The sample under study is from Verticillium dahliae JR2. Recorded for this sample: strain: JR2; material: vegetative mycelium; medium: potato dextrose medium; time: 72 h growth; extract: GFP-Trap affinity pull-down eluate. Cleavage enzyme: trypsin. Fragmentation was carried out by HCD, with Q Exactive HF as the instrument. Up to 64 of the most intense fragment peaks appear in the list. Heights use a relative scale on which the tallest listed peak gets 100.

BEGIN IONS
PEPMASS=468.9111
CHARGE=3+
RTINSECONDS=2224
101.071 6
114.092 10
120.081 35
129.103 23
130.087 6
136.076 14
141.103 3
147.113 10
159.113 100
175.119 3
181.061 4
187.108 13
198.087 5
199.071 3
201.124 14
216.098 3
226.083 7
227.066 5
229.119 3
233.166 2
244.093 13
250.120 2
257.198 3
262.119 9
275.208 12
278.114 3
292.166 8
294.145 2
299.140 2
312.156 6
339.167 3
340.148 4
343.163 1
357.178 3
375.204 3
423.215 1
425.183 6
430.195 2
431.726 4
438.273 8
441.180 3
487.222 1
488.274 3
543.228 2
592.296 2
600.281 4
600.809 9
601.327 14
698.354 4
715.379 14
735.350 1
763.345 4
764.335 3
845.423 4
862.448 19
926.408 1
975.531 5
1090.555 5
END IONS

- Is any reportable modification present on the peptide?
  None to report.

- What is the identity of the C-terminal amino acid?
  Lysine, K.

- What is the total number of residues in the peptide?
  A total of 11 residues.

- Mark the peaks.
  y(1) (147.113) | y(2) (275.208) | y(3) (438.273) | y(5) (715.379) | y(6) (862.448) | y(6)++ (431.726) | y(7) (975.531) | y(7)++ (488.274) | y(8) (1090.555) | b(2) (187.108) | b(4) (430.195) | y(1)-H2O (129.103) | y(1)-NH3 (130.087) | y(2)-H2O (257.198) | y(5)-NH3 (698.354) | y(6)-NH3 (845.423) | y(6)-NH3++ (423.215) | y(9)-H2O++ (600.809) | a(2) (159.113) | internal DI-CO (201.124) | internal QD-CO (216.098) | internal DI (229.119) | internal QD (244.093) | internal NY-CO (250.120) | internal FN (262.119) | internal NY (278.114) | internal YK (292.166) | internal VQD (343.163) | internal QDI (357.178) | internal IFN (375.204) | internal FNY (425.183) | internal NYY (441.180) | imm. Q (101.071) | imm. F (120.081) | imm. Y (136.076)

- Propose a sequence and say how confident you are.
  1. SVQDIFNYYKK (0.99)

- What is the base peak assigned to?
  Peak at m/z 159.113, assigned a(2): the first 2 residues (SV), charge 1+, minus CO.

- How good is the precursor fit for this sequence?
  The computed m/z is 468.9101; the error is therefore +2.1 ppm.